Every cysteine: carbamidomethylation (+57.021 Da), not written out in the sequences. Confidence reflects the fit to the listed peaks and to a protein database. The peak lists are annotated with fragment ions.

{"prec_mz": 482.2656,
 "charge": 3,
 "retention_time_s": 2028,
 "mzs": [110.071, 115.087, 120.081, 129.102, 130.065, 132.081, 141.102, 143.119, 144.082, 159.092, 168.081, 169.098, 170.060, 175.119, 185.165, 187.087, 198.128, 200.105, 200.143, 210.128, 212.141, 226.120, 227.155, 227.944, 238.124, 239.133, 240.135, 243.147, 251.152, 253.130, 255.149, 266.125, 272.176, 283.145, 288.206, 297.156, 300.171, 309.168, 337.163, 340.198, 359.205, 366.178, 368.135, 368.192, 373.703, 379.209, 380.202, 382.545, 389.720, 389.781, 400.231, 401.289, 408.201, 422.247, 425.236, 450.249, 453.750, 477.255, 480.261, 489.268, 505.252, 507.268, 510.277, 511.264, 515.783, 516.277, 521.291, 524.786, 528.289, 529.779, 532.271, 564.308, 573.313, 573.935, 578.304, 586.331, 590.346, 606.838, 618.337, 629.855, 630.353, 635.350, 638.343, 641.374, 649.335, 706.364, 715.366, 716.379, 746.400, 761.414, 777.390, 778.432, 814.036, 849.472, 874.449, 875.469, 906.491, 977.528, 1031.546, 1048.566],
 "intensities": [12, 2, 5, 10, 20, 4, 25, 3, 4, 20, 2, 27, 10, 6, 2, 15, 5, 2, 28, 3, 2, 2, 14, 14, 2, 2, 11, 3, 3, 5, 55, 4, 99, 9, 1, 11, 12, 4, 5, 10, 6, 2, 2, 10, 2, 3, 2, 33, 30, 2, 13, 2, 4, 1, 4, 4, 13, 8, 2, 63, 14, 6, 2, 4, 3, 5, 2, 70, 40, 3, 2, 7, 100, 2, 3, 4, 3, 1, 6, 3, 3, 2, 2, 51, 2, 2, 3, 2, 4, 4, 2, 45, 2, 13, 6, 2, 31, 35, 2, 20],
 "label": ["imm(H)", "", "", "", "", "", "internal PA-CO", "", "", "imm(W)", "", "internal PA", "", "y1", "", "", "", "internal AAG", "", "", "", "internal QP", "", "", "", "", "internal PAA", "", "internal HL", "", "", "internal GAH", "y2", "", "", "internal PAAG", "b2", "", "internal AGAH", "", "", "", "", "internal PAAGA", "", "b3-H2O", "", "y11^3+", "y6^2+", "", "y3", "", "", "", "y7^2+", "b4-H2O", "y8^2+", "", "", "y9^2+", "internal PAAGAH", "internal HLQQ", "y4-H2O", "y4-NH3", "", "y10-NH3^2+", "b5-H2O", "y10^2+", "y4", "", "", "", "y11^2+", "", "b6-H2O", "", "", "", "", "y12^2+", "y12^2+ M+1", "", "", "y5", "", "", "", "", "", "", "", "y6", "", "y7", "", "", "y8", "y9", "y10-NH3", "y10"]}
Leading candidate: WLPAAGAHLQQPR
Confidence: near certain
Lower-ranked matches: none close
Mods: none
Calculated monoisotopic mass: 1443.7735 Da
Precursor error: +1.0 ppm
Matched intensity: 73%
Backbone bonds with an ion: 12 of 12
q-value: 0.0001

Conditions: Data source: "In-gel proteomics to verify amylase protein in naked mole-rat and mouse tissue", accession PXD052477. Species listed for the study: Mus musculus and Heterocephalus glaber. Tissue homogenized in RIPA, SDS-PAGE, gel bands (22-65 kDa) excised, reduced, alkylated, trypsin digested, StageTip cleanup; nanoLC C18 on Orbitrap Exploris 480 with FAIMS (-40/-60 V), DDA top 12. Proteolytic enzyme: trypsin. Fragment spectra were generated by HCD and measured on Orbitrap Exploris 480.